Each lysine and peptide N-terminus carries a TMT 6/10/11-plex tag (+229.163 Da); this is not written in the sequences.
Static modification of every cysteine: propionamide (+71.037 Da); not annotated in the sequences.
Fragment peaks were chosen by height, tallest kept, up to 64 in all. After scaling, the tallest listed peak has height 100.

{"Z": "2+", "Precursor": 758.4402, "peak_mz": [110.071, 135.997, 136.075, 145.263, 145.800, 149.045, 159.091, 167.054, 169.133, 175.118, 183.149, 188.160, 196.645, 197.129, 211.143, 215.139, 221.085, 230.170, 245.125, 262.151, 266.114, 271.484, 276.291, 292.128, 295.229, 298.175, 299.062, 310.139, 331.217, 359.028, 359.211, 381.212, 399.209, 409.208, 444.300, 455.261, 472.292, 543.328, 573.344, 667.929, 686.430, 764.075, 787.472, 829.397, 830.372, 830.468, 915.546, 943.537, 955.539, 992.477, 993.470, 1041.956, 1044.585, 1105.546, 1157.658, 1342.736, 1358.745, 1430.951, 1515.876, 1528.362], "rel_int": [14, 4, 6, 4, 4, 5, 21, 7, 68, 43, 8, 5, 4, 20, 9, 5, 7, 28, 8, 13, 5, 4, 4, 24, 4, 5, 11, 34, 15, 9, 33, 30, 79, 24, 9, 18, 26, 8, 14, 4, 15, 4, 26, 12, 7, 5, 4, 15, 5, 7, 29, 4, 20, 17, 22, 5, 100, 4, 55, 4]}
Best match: ELTITWAPLSR (0.99)
Calculated monoisotopic mass: 1514.8660 Da
Share of listed intensity explained: 41%
Bonds covered: 9 of 10
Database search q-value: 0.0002
Protein match: Contactin-1 (Cntn1, P12960)
Location: 724-734
Organism: Mus musculus
Precursor neutral mass: 1514.866 Da
Labelled peaks: 159.091 = W immonium, 175.118 = y1, 230.170 = cleaved tag, 245.125 = y2-NH3, 262.151 = y2, 298.175 = internal PLS, 331.217 = a1, 359.211 = b1, 444.300 = a2, 455.261 = y4-NH3, 472.292 = b2, 543.328 = y5, 573.344 = b3, 686.430 = b4, 787.472 = b5, 830.468 = y7, 943.537 = y8, 955.539 = b6-H2O, 1044.585 = b7, 1157.658 = y10, 1515.876 = parent

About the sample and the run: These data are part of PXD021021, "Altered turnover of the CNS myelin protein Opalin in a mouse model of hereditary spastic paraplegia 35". The sample was prepared from Mus musculus. Sample details: material: brain myelin; mixed conditions: wild type and FA2H knockout at 6, 13 and 17 months. The digestion used trypsin. The instrument was LTQ Orbitrap Velos. Fragment m/z values are singly charged equivalents where a charge could be assigned, and as recorded otherwise.